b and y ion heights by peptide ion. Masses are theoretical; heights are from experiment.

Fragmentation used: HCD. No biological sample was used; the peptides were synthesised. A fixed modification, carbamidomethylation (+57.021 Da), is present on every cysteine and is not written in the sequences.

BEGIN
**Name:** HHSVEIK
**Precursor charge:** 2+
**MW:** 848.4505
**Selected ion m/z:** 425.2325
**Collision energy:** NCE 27
147.113  74 y1
260.197  91 y2
275.125  75 b2
295.638  14 b5(2+)
356.703  71 y6(2+)
362.157  6 b3
389.239  8 y3
461.226  7 b4
575.340  65 y5
590.268  100 b5
703.352  27 b6
712.399  68 y6
END

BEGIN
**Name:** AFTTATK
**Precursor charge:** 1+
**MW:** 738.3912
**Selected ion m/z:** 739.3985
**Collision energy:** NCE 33
147.113  34 y1
219.113  83 b2
248.160  100 y2
319.198  91 y3
320.160  54 b3
420.245  91 y4
421.208  18 b4
492.245  22 b5
521.293  79 y5
593.293  14 b6
668.361  18 y6
END

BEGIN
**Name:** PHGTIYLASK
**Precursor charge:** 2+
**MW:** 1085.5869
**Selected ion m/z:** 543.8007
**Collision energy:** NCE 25
147.113  8 y1
234.145  11 y2
235.119  54 b2
292.140  2 b3
305.182  5 y3
418.266  1 y4
427.232  2 b8(2+)
495.274  100 y9(2+)
581.329  4 y5
669.336  4 b6
694.413  4 y6
782.420  4 b7
795.461  5 y7
852.483  78 y8
853.457  22 b8
940.489  5 b9
989.541  7 y9
END

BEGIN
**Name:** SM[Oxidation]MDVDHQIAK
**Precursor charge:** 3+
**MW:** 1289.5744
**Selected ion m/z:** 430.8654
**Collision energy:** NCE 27
147.113  37 y1
218.150  22 y2
235.075  20 b2
298.679  15 y5(2+)
331.234  10 y3
356.193  10 y6(2+)
366.115  3 b3
405.727  28 y7(2+)
459.293  16 y4
463.241  46 y8(2+)
480.681  8 b8(2+)
481.142  3 b4
528.761  100 y9(2+)
580.211  1 b5
596.352  15 y5
602.278  28 y10(2+)
695.237  2 b6
711.378  25 y6
810.447  13 y7
925.474  18 y8
960.355  2 b8
END

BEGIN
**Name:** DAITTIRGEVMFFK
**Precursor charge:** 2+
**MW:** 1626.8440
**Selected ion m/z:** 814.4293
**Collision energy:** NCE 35
147.113  82 y1
187.071  19 b2
294.181  100 y2
300.155  16 b3
401.203  8 b4
441.250  38 y3
479.254  7 b9(2+)
502.251  3 b5
528.788  6 b10(2+)
572.290  17 y4
614.331  3 y10(2+)
664.855  8 y11(2+)
671.359  7 y5
721.397  8 y12(2+)
756.916  13 y13(2+)
771.436  11 b7
828.457  2 b8
857.423  6 y7
957.500  41 b9
1013.524  6 y8
1056.568  53 b10
1126.608  6 y9
1187.609  71 b11
1227.655  12 y10
1328.703  18 y11
1334.677  36 b12
1481.746  5 b13
END

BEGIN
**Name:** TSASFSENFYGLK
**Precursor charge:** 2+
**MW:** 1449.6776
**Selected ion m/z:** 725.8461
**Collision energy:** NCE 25
147.113  34 y1
189.087  99 b2
260.124  43 b3
260.197  9 y2
317.218  57 y3
347.156  51 b4
480.282  32 y4
494.225  12 b5
552.772  9 y9(2+)
581.257  3 b6
596.288  3 y10(2+)
627.350  13 y5
631.806  4 y11(2+)
710.299  3 b7
741.393  29 y6
824.342  1 b8
870.436  28 y7
957.468  100 y8
971.411  3 b9
1104.536  32 y9
1191.568  29 y10
1262.605  12 y11
END

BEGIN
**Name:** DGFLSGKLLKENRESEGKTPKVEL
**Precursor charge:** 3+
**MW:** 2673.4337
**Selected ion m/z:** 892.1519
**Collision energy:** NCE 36
132.102  3 y1
173.056  8 b2
261.145  2 y2
320.124  100 b3
360.213  4 y3
433.208  11 b4
436.266  2 y8(2+)
488.308  6 y4
520.240  6 b5
577.262  3 b6
585.361  37 y5
686.408  6 y6
686.875  1 y12(2+)
705.357  3 b7
743.897  4 y13(2+)
794.428  1 b14(2+)
808.418  3 y14(2+)
818.441  12 b8
871.525  2 y8
872.465  6 y15(2+)
902.465  4 b16(2+)
929.007  7 y16(2+)
931.525  5 b9
985.549  6 y17(2+)
995.024  9 b18(2+)
1045.547  7 b19(2+)
1049.597  3 y18(2+)
1078.108  6 y19(2+)
1121.624  11 y20(2+)
1178.166  3 y21(2+)
1188.662  2 b11
END

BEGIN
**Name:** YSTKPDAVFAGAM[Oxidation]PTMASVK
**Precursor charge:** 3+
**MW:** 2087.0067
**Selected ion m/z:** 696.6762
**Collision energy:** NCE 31
147.113  7 y1
251.103  2 b2
333.213  8 y3
367.199  9 y7(2+)
404.250  7 y4
431.719  4 b8(2+)
440.717  10 y8(2+)
480.245  4 b4
505.253  7 b9(2+)
535.291  7 y5
540.265  2 y11(2+)
540.772  6 b10(2+)
569.282  11 b11(2+)
636.339  6 y6
692.325  2 b6
733.391  100 y7
763.362  19 b7
862.430  45 b8
880.427  14 y8
951.464  6 y9
1008.485  20 y10
1009.499  22 b9
1079.522  9 y11
1080.536  7 b10
1137.557  4 b11
1208.595  2 b12
1226.591  2 y12
END

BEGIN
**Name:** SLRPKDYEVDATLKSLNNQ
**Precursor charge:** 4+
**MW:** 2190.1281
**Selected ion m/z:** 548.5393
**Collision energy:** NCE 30
147.076  81 y1
201.123  21 b2
261.119  17 y2
291.690  2 b5(2+)
349.203  8 b6(2+)
357.224  45 b3
375.162  4 y3
401.872  6 b10(3+)
430.735  10 b7(2+)
495.256  52 b8(2+)
539.626  4 b14(3+)
544.790  56 b9(2+)
568.637  14 b15(3+)
582.372  9 b5
602.304  100 b10(2+)
606.332  19 b16(3+)
637.822  45 b11(2+)
644.346  23 b17(3+)
666.344  6 y12(2+)
682.360  13 b18(3+)
688.346  57 b12(2+)
697.399  15 b6
703.373  7 y6
744.888  26 b13(2+)
808.936  8 b14(2+)
816.457  3 y7
852.452  6 b15(2+)
860.462  8 b7
869.436  3 y15(2+)
966.015  5 b17(2+)
989.505  13 b8
1088.573  4 b9
1203.600  3 b10
END

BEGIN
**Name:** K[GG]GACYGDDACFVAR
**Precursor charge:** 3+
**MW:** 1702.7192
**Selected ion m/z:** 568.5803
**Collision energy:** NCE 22
175.119  10 y1
246.156  25 y2
246.650  6 y4(2+)
300.167  3 b2
326.665  34 y5(2+)
345.224  33 y3
347.652  3 b5(2+)
362.184  13 y6(2+)
371.204  4 b3
376.163  8 b6(2+)
419.697  7 y7(2+)
433.677  17 b7(2+)
491.190  47 b8(2+)
492.293  91 y4
505.722  3 y9(2+)
526.709  31 b9(2+)
531.234  24 b4
587.253  5 y10(2+)
606.724  16 b10(2+)
652.324  100 y5
667.269  2 y11(2+)
680.258  8 b11(2+)
694.298  22 b5
723.361  32 y6
751.319  14 b6
838.388  24 y7
866.346  17 b7
953.415  15 y8
981.373  23 b8
1010.436  10 y9
1052.410  24 b9
1173.499  2 y10
1212.441  5 b10
1359.509  2 b11
END

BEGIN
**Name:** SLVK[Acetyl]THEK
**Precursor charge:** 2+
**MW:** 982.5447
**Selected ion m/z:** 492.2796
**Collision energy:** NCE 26
147.113  10 y1
201.123  61 b2
276.155  7 y2
300.192  6 b3
342.687  1 y5(2+)
392.222  67 y6(2+)
413.214  8 y3
448.764  18 y7(2+)
470.297  3 b4
514.262  27 y4
684.367  69 y5
708.404  3 b6
783.436  100 y6
837.446  7 b7
896.520  1 y7
END